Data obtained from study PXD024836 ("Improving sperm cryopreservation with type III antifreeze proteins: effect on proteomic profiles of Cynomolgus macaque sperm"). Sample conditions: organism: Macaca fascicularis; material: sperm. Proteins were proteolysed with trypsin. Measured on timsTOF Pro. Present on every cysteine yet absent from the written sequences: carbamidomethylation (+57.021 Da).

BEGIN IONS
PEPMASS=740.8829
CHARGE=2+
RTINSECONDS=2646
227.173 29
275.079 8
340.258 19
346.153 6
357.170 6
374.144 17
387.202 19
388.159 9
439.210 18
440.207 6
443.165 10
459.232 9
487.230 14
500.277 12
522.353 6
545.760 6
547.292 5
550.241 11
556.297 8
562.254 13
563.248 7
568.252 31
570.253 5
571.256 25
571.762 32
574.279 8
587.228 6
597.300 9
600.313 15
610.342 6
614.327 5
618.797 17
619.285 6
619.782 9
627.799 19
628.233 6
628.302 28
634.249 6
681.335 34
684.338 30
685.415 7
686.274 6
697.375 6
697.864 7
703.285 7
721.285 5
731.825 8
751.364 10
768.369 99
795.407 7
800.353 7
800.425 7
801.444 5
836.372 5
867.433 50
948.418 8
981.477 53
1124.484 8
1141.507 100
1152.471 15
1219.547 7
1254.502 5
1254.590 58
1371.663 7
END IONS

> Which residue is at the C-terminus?
That is lysine (K).

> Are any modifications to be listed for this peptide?
None.

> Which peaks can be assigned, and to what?
439.210 y3+, 568.252 y4+, 681.335 y5+, 768.369 y6+, 867.433 y7+, 981.477 y8+, 1141.507 y9+, 571.256 y9++, 1254.590 y10+, 627.799 y10++, 684.338 y11++, 227.173 b2+, 340.258 b3+, 614.327 b5+, 800.425 b7+, 550.241 y4-H2O+, 1124.484 y9-NH3+, 562.254 y9-H2O++, 618.797 y10-H2O++, 619.285 y10-NH3++, 597.300 b5-NH3+, 275.079 int(CN), 374.144 int(CNV), 387.202 int(LIC), 388.159 int(ICN), 487.230 int(ICNV), 571.762 y9++ 13C, 619.782 y10-NH3++ 13C, 628.302 y10++ 13C

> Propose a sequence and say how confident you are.
1. ILICNVSLEYEK: 0.99

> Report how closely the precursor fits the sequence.
The deviation from the calculated m/z of 740.8894 is -8.8 ppm.

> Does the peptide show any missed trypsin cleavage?
No.

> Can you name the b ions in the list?
b2, b3, b5 and b7.

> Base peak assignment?
The annotation at m/z 1141.507 is y9+, which stands for the last 9 residues (CNVSLEYEK), charge 1+.